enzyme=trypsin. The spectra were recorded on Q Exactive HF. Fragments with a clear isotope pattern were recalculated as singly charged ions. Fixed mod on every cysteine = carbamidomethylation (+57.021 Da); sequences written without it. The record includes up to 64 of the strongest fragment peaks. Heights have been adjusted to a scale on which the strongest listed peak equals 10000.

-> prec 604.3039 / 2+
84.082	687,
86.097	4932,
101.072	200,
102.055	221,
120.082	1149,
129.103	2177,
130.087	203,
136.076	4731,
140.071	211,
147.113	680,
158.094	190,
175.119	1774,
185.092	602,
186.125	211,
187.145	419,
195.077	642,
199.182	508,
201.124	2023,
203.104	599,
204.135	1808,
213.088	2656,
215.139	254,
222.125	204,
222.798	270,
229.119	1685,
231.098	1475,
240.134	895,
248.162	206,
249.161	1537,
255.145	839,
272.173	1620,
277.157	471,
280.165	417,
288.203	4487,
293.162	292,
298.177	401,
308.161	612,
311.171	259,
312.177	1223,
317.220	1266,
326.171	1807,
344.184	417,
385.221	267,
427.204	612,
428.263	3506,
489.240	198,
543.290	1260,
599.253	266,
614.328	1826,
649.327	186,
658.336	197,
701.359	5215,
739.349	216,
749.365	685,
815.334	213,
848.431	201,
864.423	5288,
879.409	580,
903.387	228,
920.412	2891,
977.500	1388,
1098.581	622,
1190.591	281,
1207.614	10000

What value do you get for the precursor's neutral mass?
Neutral mass: 1206.593 Da; formula: (m/z − 1.00728) × 2.

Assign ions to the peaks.
86.097: L/I immonium
102.055: a1
136.076: Y immonium
158.094: y1-NH3
175.119: y1
187.145: internal TI-CO
203.104: a2
213.088: b2-H2O
215.139: internal TI
231.098: b2
249.161: internal IY-CO
255.145: y2-NH3
272.173: y2
277.157: internal IY
326.171: b3-H2O
344.184: b3
428.263: y4
489.240: b4-H2O
543.290: y5
614.328: y6
701.359: y7
864.423: y8
977.500: y9

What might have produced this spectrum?
ETIYSADGVPR
Reliability: 99%

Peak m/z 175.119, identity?
m/z 175.119 represents y1, namely the last residue (R), charge 1+.